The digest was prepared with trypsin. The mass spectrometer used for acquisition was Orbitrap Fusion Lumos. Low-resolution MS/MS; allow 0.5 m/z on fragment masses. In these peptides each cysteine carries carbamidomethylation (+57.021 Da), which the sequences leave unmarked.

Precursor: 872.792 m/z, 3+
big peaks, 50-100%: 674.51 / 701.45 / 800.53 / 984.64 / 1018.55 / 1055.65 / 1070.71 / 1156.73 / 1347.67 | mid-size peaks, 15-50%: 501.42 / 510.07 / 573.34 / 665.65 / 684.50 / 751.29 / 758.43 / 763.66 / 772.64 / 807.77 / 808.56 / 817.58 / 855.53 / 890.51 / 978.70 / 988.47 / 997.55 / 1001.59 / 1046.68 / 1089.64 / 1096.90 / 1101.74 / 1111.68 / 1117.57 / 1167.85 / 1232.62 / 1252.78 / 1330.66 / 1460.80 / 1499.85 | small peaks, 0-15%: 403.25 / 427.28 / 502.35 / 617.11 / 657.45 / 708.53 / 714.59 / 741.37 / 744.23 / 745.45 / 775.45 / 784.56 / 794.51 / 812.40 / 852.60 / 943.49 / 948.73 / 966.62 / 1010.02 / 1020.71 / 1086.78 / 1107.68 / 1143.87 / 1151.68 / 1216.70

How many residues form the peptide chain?
23 residues.

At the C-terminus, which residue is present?
The residue is arginine (R).

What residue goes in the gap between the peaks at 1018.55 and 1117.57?
Peak-to-peak difference 99.02; matches valine (V), residue mass 99.07.

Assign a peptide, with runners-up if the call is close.
1. QIREFTDQVDDLTALAVQAVVER [99%]

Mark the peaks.
- 403.25: y3
- 502.35: y4
- 573.34: y5
- 701.45: y6
- 800.53: y7
- 984.64: y9
- 1055.65: y10
- 1156.73: y11
- 1499.85: y14
- 775.45: b6
- 890.51: b7
- 1018.55: b8
- 510.07: b8^2+
- 1117.57: b9
- 1232.62: b10
- 617.11: b10^2+
- 1347.67: b11
- 674.51: b11^2+
- 1460.80: b12
- 1107.68: b20^2+
- 966.62: y9-H2O
- 1252.78: y12-NH3
- 657.45: b5-NH3
- 758.43: b6-NH3
- 1001.59: b8-NH3
- 1330.66: b11-NH3
- 772.64: b13-H2O^2+
- 1089.64: a9

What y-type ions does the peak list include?
y3, y4, y5, y6, y7, y9, y10, y11 and y14.

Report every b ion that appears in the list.
b6, b7, b8, b9, b10, b11, b12 and b20.